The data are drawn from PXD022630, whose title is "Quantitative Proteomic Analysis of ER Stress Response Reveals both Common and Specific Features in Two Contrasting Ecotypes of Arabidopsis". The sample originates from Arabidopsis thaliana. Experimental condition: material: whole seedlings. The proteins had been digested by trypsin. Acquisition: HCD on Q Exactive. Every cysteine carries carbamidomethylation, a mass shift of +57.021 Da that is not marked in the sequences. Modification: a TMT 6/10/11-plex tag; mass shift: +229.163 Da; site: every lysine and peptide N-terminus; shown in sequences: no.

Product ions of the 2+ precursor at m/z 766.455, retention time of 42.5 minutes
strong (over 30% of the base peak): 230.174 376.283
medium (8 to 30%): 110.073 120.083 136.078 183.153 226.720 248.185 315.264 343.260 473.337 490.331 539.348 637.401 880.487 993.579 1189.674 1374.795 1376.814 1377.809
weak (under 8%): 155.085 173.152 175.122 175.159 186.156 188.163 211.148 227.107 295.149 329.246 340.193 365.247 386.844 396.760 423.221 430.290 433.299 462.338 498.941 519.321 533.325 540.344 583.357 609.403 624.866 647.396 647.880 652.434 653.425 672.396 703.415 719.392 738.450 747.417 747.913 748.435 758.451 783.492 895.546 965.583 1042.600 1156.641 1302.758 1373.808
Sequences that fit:
* LFFENLYK, probability 0.99
Modifications: only the fixed ones | Molecular formula: C70[13C]8H116N12[15N]2O17 | Matched intensity: 56% | Bonds covered: 6 of 7 | Measured neutral mass: 1530.895 Da | Stretches of unproven order: E4-N5
Fragment ions: 376.283 y1 | 539.348 y2 | 652.434 y3 | 1042.600 y6 | 1189.674 y7 | 343.260 b1 | 490.331 b2 | 637.401 b3 | 880.487 b5 | 993.579 b6 | 1156.641 b7 | 748.435 b4-H2O | 315.264 a1 | 462.338 a2 | 609.403 a3 | 965.583 a6 | 120.083 immonium F | 136.078 immonium Y | 230.174 whole tag | 540.344 y2 isotope